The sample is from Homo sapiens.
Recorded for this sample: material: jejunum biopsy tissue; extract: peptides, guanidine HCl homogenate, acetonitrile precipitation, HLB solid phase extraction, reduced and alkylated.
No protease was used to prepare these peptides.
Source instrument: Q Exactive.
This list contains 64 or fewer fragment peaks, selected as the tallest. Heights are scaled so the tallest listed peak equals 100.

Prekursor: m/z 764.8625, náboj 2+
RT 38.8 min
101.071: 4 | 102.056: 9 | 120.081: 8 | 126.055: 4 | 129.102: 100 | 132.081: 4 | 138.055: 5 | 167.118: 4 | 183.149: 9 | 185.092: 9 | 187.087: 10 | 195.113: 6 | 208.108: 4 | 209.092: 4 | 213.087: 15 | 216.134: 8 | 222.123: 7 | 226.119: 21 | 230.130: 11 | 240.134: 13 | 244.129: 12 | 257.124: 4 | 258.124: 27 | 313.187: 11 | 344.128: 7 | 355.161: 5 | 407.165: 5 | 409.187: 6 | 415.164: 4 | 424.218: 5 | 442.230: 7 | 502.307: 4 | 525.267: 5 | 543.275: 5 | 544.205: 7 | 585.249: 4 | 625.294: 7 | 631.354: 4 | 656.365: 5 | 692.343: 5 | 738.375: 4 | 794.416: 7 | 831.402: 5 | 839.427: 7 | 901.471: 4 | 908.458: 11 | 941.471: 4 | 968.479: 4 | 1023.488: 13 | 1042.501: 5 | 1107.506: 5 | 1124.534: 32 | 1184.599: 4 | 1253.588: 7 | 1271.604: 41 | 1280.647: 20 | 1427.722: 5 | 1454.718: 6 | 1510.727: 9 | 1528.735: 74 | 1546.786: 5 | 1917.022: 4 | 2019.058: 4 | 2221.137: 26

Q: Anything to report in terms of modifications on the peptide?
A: Negative.

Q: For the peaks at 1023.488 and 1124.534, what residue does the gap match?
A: The peaks are 101.046 apart, matching threonine (T) with residue mass 101.048.

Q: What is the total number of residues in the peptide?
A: The peptide is 12 residues long.

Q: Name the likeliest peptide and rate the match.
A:
* AWFTDNYEQARK (0.99)

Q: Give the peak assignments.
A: 101.071 [Q immonium] | 102.056 [E immonium] | 120.081 [F immonium] | 129.102 [y1-H2O] | 230.130 [a2] | 258.124 [b2] | 502.307 [y4] | 631.354 [y5] | 794.416 [y6] | 908.458 [y7] | 1023.488 [y8] | 1107.506 [y9-NH3] | 1124.534 [y9] | 1253.588 [y10-H2O] | 1271.604 [y10]

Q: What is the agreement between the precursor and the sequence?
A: The m/z should be 764.8626 in theory, so the error is -0.1 ppm.

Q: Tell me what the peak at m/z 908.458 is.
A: The peak at m/z 908.458 comes from y7, that is, the last 7 residues (NYEQARK), charge 1+.

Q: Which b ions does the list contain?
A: b2.

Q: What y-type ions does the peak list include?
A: y4, y5, y6, y7, y8, y9 and y10.